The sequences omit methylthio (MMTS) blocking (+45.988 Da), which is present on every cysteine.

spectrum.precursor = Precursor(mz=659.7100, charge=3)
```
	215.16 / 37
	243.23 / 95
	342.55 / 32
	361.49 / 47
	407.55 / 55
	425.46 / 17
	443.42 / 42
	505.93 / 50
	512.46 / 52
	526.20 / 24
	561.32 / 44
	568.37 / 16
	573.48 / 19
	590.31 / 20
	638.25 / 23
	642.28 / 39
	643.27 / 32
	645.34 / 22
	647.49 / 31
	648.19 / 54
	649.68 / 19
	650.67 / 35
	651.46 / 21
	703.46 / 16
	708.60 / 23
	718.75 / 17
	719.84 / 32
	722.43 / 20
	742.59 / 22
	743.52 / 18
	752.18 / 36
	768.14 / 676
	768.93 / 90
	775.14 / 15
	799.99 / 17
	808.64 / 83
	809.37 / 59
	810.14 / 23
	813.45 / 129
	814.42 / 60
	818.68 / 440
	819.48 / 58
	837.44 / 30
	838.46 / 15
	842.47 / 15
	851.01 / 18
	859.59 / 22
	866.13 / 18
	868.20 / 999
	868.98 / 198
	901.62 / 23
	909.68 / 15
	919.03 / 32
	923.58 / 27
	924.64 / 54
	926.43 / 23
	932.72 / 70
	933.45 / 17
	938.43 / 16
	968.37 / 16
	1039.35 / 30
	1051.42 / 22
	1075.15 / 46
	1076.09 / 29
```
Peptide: IEVTPGDLIIIPAGIYHR - 0.99
Formula: C92H149N23O25
Precursor error: -0.7 ppm
Share of listed intensity explained: 59%
Bonds covered: 7 of 17
Matched peaks: a2 (215.16), b2 (243.23), b4 (443.42), y5 (645.34), b15++ (752.18), y14++ (768.14), y7 (813.45), y7 isotope (814.42), y15++ (818.68), y16++ (868.20), y17++ (932.72)

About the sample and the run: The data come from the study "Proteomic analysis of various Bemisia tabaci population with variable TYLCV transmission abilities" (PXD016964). Sample organism: Bemisia tabaci. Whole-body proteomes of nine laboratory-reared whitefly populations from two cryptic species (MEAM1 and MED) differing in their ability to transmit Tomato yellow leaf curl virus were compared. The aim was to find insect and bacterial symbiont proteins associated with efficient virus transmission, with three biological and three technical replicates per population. Sample details: material: whole adult insects; medium: cotton seedlings. The proteins had been digested by trypsin. Which instrument? LTQ Orbitrap Velos. MS2 resolution: low (0.5 m/z tolerance).